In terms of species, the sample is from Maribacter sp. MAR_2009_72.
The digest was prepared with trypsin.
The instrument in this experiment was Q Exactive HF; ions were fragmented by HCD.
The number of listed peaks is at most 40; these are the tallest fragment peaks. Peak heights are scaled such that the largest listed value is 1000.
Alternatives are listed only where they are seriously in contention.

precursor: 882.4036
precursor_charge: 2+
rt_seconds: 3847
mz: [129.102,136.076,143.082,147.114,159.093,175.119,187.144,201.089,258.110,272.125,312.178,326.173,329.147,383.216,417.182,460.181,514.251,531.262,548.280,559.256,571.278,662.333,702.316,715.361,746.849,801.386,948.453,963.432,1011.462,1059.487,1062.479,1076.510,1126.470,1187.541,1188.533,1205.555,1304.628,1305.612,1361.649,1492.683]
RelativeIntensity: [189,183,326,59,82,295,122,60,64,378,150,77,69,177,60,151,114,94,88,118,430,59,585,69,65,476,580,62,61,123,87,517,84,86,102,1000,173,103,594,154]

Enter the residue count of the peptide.
It has 16 residues.

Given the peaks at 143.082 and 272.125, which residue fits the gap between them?
The observed gap, 129.043, agrees with the residue mass of glutamate (E), 129.043.

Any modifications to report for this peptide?
No modification to report.

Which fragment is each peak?
y1 +R (175.12), y2 +H (312.18), y3 +A (383.22), y4 +M (514.25), y5 +G (571.28), y6 +M (702.32), y7 +V (801.39), y8 +F (948.45), y9 +Q (1076.51), y10 +E (1205.56), y11 +V (1304.63), y12 +G (1361.65), y13 +M (1492.68), y13 2+ (746.85), b2 +AA (143.08), b3 +E (272.13), b5 +MG (460.18), b6 +V (559.26), b9 +EQF (963.43), b10 +V (1062.48), y9-NH3 (1059.49), y10-H2O (1187.54), y10-NH3 (1188.53), a6 (531.26), internal-AE (201.09), internal-EQ (258.11), internal-EMGV (417.18)

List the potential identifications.
AAEMGVEQFVMGMAHR, very strong